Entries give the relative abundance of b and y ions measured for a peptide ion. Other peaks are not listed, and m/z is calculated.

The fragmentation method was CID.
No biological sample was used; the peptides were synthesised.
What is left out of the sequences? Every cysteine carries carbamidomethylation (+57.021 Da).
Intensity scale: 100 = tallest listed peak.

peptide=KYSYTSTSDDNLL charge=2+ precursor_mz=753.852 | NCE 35
245.1860	2	y2+
292.1656	2	b2+
359.2289	1	y3+
379.1976	2	b3+
416.1978	1	b7++
474.2558	1	y4+
517.2273	1	b9++
542.2609	10	b4+
589.2828	2	y5+
631.7622	14	b11++
643.3086	14	b5+
676.3148	10	y6+
688.3043	100	b12++
730.3406	8	b6+
777.3625	6	y7+
831.3883	13	b7+
864.3945	10	y8+
918.4203	6	b8+
965.4422	9	y9+
1033.4473	3	b9+
1128.5055	4	y10+
1148.4742	3	b10+
1215.5376	2	y11+
1262.5172	11	b11+
1375.6012	2	b12+
1378.6008	1	y12+

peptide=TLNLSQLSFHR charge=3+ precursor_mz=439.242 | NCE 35
156.5926	1	y2++
175.1190	1	y1+
215.1390	11	b2+
230.1268	1	y3++
273.6428	1	y4++
312.1779	1	y2+
329.1819	2	b3+
330.1848	1	y5++
394.2141	1	y6++
442.2660	1	b4+
459.2463	1	y3+
494.2722	7	y8++
529.2980	1	b5+
546.2783	3	y4+
551.2936	100	y9++
571.3036	1	b10++
607.8356	3	y10++
657.3566	1	b6+
659.3624	2	y5+
770.4407	1	b7+
787.4210	1	y6+
857.4727	1	b8+
874.4530	1	y7+
987.5370	1	y8+

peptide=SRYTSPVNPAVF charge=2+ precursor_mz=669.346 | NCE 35
244.1404	1	b2+
265.1547	2	y2+
336.1918	1	y3+
396.2060	1	b7++
407.2037	1	b3+
433.2445	9	y4+
453.2274	1	b8++
501.7538	1	b9++
508.2514	1	b4+
537.2723	13	b10++
547.2875	3	y5+
586.8066	100	b11++
595.2834	4	b5+
646.3559	1	y6+
692.3362	1	b6+
743.4086	3	y7+
791.4046	4	b7+
830.4407	1	y8+
905.4476	12	b8+
931.4883	1	y9+
1002.5003	1	b9+
1073.5375	5	b10+
1094.5516	1	y10+
1172.6058	1	b11+